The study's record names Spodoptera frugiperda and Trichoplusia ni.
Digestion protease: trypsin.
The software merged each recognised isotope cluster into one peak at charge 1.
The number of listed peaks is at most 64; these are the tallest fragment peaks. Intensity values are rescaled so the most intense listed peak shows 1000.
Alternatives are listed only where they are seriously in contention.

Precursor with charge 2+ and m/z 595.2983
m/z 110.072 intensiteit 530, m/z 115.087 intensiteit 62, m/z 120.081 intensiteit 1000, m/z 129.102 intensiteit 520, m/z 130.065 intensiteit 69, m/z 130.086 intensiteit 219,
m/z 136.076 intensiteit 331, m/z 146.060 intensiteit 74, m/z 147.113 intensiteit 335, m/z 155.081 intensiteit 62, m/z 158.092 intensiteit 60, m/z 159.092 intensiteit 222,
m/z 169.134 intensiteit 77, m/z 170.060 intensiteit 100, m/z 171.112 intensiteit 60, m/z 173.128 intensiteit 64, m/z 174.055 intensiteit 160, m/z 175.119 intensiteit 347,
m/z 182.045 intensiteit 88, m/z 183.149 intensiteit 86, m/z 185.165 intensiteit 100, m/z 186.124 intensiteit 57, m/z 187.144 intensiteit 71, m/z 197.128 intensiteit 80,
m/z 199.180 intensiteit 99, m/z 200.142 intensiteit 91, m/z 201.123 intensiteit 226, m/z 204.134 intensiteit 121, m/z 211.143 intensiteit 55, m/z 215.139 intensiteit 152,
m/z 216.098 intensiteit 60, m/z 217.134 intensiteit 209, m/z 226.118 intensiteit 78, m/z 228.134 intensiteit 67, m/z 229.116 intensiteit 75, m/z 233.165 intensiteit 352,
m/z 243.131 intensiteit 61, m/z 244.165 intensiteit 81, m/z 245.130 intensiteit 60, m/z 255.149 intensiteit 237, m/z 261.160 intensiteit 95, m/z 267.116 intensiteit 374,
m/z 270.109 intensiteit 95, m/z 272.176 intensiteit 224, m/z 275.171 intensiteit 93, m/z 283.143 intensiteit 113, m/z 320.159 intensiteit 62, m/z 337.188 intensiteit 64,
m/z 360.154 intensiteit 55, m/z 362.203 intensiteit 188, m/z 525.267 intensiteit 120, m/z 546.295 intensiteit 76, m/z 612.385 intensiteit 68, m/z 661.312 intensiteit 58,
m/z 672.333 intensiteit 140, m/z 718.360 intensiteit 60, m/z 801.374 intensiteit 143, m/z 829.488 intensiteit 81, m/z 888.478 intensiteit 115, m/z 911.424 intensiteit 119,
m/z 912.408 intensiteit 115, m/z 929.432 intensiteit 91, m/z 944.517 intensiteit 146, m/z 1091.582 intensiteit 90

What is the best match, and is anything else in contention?
LFQEFYSGAK
Confidence: 0.98

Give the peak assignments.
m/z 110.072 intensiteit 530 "?", m/z 115.087 intensiteit 62 "?", m/z 120.081 intensiteit 1000 "immonium F", m/z 129.102 intensiteit 520 "y1-H2O", m/z 130.065 intensiteit 69 "?", m/z 130.086 intensiteit 219 "y1-NH3",
m/z 136.076 intensiteit 331 "immonium Y", m/z 146.060 intensiteit 74 "?", m/z 147.113 intensiteit 335 "y1", m/z 155.081 intensiteit 62 "?", m/z 158.092 intensiteit 60 "?", m/z 159.092 intensiteit 222 "?",
m/z 169.134 intensiteit 77 "?", m/z 170.060 intensiteit 100 "?", m/z 171.112 intensiteit 60 "?", m/z 173.128 intensiteit 64 "?", m/z 174.055 intensiteit 160 "?", m/z 175.119 intensiteit 347 "?",
m/z 182.045 intensiteit 88 "?", m/z 183.149 intensiteit 86 "?", m/z 185.165 intensiteit 100 "?", m/z 186.124 intensiteit 57 "?", m/z 187.144 intensiteit 71 "?", m/z 197.128 intensiteit 80 "?",
m/z 199.180 intensiteit 99 "?", m/z 200.142 intensiteit 91 "?", m/z 201.123 intensiteit 226 "y2-NH3", m/z 204.134 intensiteit 121 "?", m/z 211.143 intensiteit 55 "?", m/z 215.139 intensiteit 152 "?",
m/z 216.098 intensiteit 60 "int(SGA)", m/z 217.134 intensiteit 209 "?", m/z 226.118 intensiteit 78 "?", m/z 228.134 intensiteit 67 "?", m/z 229.116 intensiteit 75 "?", m/z 233.165 intensiteit 352 "a2",
m/z 243.131 intensiteit 61 "?", m/z 244.165 intensiteit 81 "?", m/z 245.130 intensiteit 60 "?", m/z 255.149 intensiteit 237 "?", m/z 261.160 intensiteit 95 "b2", m/z 267.116 intensiteit 374 "?",
m/z 270.109 intensiteit 95 "?", m/z 272.176 intensiteit 224 "?", m/z 275.171 intensiteit 93 "y3", m/z 283.143 intensiteit 113 "?", m/z 320.159 intensiteit 62 "?", m/z 337.188 intensiteit 64 "?",
m/z 360.154 intensiteit 55 "?", m/z 362.203 intensiteit 188 "y4", m/z 525.267 intensiteit 120 "y5", m/z 546.295 intensiteit 76 "?", m/z 612.385 intensiteit 68 "?", m/z 661.312 intensiteit 58 "?",
m/z 672.333 intensiteit 140 "y6", m/z 718.360 intensiteit 60 "?", m/z 801.374 intensiteit 143 "y7", m/z 829.488 intensiteit 81 "?", m/z 888.478 intensiteit 115 "?", m/z 911.424 intensiteit 119 "y8-H2O",
m/z 912.408 intensiteit 115 "y8-NH3", m/z 929.432 intensiteit 91 "y8", m/z 944.517 intensiteit 146 "?", m/z 1091.582 intensiteit 90 "?"

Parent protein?
Ubiquitin carboxyl-terminal hydrolase (LOC118264077, A0A2H1V7A7, Spodoptera frugiperda), residues 209 to 218 (not unique: other genes encoding it, 1).